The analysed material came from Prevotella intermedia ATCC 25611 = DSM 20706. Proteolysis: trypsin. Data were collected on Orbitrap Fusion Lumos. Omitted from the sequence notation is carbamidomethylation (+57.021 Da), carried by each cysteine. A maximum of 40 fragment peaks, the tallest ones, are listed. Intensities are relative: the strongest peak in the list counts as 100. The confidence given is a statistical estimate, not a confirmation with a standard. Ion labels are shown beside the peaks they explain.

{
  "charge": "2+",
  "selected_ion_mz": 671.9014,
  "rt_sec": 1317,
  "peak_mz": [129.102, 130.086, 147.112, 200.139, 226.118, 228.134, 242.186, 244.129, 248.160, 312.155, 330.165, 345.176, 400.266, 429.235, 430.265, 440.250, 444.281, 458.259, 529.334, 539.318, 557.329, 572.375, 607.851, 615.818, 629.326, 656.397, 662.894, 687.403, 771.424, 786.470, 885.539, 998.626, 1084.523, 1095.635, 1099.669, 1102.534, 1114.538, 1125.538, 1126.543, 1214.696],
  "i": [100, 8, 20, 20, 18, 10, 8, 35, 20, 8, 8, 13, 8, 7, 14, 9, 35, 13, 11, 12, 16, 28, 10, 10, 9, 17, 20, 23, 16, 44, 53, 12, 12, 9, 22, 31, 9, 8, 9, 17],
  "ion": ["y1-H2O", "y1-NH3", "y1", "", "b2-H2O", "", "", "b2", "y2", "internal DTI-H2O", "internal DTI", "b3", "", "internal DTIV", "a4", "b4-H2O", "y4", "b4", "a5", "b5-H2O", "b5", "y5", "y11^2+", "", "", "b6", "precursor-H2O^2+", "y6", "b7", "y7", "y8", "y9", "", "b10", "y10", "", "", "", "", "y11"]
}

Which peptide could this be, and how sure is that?
KDTIVVDKPVTK (prob. 99%)